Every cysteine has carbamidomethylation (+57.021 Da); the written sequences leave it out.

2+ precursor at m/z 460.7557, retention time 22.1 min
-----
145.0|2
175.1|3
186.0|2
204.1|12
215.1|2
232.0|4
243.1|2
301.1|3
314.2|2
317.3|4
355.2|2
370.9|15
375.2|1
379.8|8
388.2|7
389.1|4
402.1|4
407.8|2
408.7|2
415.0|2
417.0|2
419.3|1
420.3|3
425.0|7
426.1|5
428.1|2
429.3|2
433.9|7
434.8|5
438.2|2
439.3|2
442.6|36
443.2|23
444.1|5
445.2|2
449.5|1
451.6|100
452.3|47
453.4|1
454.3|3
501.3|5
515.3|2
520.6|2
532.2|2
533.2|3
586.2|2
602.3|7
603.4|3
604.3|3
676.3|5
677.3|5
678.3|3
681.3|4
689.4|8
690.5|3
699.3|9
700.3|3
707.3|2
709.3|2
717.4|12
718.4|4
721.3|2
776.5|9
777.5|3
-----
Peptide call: SGSSTIAIGK (confidence 99%)
PTMs: none
Chemical formula: C38H69N11O15
Mass error: -0.7 ppm
Backbone bonds with an ion: 7 of 9
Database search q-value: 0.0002
Neutral mass: 919.497 Da
Peaks accounted for: [(145.0, "b2"), (204.1, "y2 or a3"), (232.0, "b3"), (301.1, "b4-H2O"), (317.3, "y3"), (379.8, "y8-H2O^2"), (388.2, "y4"), (402.1, "b5-H2O"), (451.6, "prec-H2O^2"), (501.3, "y5"), (515.3, "b6-H2O"), (533.2, "b6"), (586.2, "b7-H2O"), (602.3, "y6"), (603.4, "y6 iso1"), (604.3, "b7"), (689.4, "y7"), (690.5, "y7 iso1"), (699.3, "b8-H2O"), (700.3, "b8-H2O iso1"), (717.4, "b8"), (718.4, "b8 iso1"), (776.5, "y8"), (777.5, "y8 iso1")]

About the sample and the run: The peptides come from proteins digested with trypsin. Fragmentation used: CID. Low-resolution MS/MS; allow 0.5 m/z on fragment masses.